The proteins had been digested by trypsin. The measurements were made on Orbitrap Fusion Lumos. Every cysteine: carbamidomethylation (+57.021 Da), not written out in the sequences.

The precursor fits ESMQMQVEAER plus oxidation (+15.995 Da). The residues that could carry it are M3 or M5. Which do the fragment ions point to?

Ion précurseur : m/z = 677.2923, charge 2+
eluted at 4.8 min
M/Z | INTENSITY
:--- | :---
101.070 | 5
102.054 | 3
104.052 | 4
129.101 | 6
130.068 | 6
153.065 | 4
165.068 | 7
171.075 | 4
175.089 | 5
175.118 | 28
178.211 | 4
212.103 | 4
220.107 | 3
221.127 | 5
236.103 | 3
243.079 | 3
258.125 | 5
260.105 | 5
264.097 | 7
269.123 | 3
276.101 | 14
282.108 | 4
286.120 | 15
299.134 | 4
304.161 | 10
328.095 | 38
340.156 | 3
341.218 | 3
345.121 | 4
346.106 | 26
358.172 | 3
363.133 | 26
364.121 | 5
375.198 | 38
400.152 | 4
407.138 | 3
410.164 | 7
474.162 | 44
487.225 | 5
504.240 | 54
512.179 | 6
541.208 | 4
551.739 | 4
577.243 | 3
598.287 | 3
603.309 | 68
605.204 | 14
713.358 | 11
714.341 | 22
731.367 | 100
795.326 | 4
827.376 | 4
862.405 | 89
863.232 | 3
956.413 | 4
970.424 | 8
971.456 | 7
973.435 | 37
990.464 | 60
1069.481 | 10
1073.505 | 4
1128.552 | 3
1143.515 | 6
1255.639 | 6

It is on M3, making the peptide ESM[Oxidation]QMQVEAER. With the modification on M3 there is a fit to b3 at 364.121, y7 at 862.405 and y8 at 990.464; with it on M5 there is not.

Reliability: 99%
What each peak is: immonium Q = 101.070; a1 = 102.054; immonium M = 104.052; y1 = 175.118; int(QM) = 260.105; int(M[Oxidation]Q) = 276.101; y2 = 304.161; int(SM[Oxidation]Q-H2O) = 345.121; b3-H2O = 346.106; y3-NH3 = 358.172; int(SM[Oxidation]Q) = 363.133; b3 = 364.121; y3 = 375.198; int(M[Oxidation]QM) = 407.138; b4-H2O = 474.162; y8-NH3(2+) = 487.225; y4 = 504.240; y5 = 603.309; b5-H2O = 605.204; y6-H2O = 713.358; y6-NH3 = 714.341; y6 = 731.367; y7 = 862.405; y8-NH3 = 973.435; y8 = 990.464; y9-CH4SO = 1073.505